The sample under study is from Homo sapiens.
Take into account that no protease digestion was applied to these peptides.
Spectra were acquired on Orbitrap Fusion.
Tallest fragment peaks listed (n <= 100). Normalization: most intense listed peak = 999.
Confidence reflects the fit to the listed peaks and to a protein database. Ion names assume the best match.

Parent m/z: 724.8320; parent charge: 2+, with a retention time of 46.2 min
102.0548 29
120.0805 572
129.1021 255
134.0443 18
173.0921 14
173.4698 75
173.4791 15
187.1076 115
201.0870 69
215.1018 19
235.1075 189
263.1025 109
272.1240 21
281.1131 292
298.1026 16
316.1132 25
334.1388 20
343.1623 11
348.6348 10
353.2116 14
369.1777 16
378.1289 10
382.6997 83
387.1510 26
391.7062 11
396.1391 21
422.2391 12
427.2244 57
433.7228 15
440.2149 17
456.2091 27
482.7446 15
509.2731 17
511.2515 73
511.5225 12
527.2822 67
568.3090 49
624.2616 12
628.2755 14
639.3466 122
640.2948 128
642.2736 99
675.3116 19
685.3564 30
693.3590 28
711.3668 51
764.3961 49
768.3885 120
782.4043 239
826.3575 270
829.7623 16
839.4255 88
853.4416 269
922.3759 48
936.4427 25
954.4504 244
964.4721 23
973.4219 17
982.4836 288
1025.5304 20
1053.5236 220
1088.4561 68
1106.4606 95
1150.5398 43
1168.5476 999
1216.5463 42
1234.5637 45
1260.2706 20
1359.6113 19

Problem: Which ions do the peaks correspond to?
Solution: 134.0443 [y1], 281.1131 [y2], 396.1391 [y3], 922.3759 [y9], 1106.4606 [y11], 1234.5637 [y12], 215.1018 [b2], 527.2822 [b5], 711.3668 [b7], 782.4043 [b8], 391.7062 [b8 2+], 853.4416 [b9], 427.2244 [b9 2+], 982.4836 [b10], 1053.5236 [b11], 1168.5476 [b12], 263.1025 [y2-H2O], 378.1289 [y3-H2O], 1088.4561 [y11-H2O], 1216.5463 [y12-H2O], 422.2391 [b4-H2O], 509.2731 [b5-H2O], 693.3590 [b7-H2O], 764.3961 [b8-H2O], 382.6997 [b8-H2O 2+], 964.4721 [b10-H2O], 482.7446 [b10-H2O 2+], 1150.5398 [b12-H2O], 187.1076 [a2], 1025.5304 [a11], 173.0921 [internal AE-CO], 201.0870 [internal AE], 272.1240 [internal SPS], 298.1026 [internal EAD-H2O], 316.1132 [internal EAD], 334.1388 [internal ADF], 343.1623 [internal SPSA], 369.1777 [internal PSPS], 387.1510 [internal AEAD], 440.2149 [internal PSPSA], 456.2091 [internal PSAAE], 511.2515 [internal PSPSAA], 102.0548 [imm E], 120.0805 [imm F]

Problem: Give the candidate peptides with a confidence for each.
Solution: DVKPSPSAAEADFD (prob. 99%)

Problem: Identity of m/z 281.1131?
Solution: The peak at m/z 281.1131 is assigned to y2, which represents the last 2 residues (FD), charge 1+.

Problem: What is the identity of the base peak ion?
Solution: The signal at m/z 1168.5476 is annotated b12: the first 12 residues (DVKPSPSAAEAD), charge 1+.

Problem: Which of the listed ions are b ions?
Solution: b2, b5, b7, b8, b9, b10, b11 and b12.

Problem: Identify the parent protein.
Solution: Tax1-binding protein 1 (TAX1BP1, Q86VP1), residues 504 to 517.